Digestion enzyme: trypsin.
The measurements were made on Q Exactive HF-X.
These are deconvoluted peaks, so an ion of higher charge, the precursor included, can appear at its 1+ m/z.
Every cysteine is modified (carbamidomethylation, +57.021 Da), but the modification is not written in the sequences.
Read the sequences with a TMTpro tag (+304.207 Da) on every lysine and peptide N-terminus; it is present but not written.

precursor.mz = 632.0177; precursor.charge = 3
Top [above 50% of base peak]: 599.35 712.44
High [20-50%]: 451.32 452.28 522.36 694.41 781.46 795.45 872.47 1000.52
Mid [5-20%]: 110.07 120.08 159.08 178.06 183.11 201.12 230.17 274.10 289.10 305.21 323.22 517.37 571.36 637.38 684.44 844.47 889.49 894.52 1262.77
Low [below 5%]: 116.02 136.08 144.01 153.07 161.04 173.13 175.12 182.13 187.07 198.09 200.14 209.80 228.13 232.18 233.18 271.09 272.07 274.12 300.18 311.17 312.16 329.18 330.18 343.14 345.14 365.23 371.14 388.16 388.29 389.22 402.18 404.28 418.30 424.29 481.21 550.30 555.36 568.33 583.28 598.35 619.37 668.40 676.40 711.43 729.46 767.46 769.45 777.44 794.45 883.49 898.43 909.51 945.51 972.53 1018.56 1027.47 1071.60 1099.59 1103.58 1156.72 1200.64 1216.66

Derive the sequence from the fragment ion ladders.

Converting the precursor at m/z 632.0177 (3+) to neutral mass gives 1893.031 Da.

The y ions, taken from the C-terminus, build up from water plus a proton (19.018):
y1 451.32: +432.30 = K(+304.21)
y2 522.36: +71.04 = A
y3 637.38: +115.02 = D
y4 694.41: +57.03 = G
y5 795.45: +101.04 = T
y6 894.52: +99.07 = V
MH+ minus the last y ion: 999.52 = a stretch of undetermined residues

Take a proton (1.007) as the start and read the b series from the N-terminus:
b1 452.28: +451.27 = F with the terminal +304.21
b2 599.35: +147.07 = F
b3 712.44: +113.09 = L/I
b4 872.47: +160.03 = C(+57.02)
b5 1000.52: +128.05 = Q
b6 1099.59: +99.07 = V
b7 1200.64: +101.05 = T

The assignment is FFLCQVTGDAK, and calculation gives its mass as 1893.032 Da. The steps do not tell L from I, so the letters chosen there are not shown by the ladders.

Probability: 0.99
Peak annotations: 451.32: y1 +K, 522.36: y2 +A, 637.38: y3 +D, 694.41: y4 +G, 795.45: y5 +T, 894.52: y6 +V, 452.28: b1 +F, 599.35: b2 +F, 712.44: b3 +L, 872.47: b4 +C, 1000.52: b5 +Q, 1099.59: b6 +V, 1200.64: b7 +T, 619.37: y3-H2O, 676.40: y4-H2O, 777.44: y5-H2O, 389.22: y5-H2O 2+, 424.29: a1, 571.36: a2, 684.44: a3, 844.47: a4, 972.53: a5, 1071.60: a6, 159.08: internal TG, 173.13: internal VT-CO, 183.11: internal VT-H2O, 187.07: internal DA, 200.14: internal QV-CO, 201.12: internal VT, 228.13: internal QV, 274.10: internal TGD, 274.12: internal LC, 289.10: internal CQ, 311.17: internal QVT-H2O, 329.18: internal QVT, 345.14: internal TGDA, 388.16: internal CQV, 402.18: internal LCQ, 120.08: imm F, 305.21: cleaved tag